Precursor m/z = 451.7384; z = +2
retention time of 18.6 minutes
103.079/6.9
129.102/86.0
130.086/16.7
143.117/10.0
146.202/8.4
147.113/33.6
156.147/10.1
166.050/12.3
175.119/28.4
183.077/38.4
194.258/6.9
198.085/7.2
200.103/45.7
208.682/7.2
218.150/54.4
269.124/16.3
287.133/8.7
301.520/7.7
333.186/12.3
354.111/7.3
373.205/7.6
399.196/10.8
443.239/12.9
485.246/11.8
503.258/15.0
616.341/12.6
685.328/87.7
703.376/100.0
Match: AQAEREAK
Conf.: 85%
Modifications: none; Chemical formula: C36H63N13O14; Monoisotopic mass: 901.4617 Da; Precursor error: +0.6 ppm; Matched intensity: 69%; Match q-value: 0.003; Protein: Plectin (PLEC, Q15149); Residues: 1521-1528; Protein's organism: Homo sapiens; Stretches of unproven order: A1-Q2, A3-E6
What each peak is: 703.376 [y(6)]; 685.328 [b(6)]; 129.102 [y(1)-H2O]; 218.150 [y(2)]; 200.103 [b(2)]; 183.077 [b(2)-NH3]; 147.113 [y(1)]; 130.086 [y(1)-NH3]; 485.246 [internal QAER]

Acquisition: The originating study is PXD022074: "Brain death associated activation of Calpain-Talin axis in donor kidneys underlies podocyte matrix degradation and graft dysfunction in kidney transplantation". This one is from Homo sapiens. Sample details: run type: fraction series; material: kidney cortex biopsy, pooled; fraction: gel slice 08. Proteins were cut into peptides with trypsin. MS used: Q Exactive HF.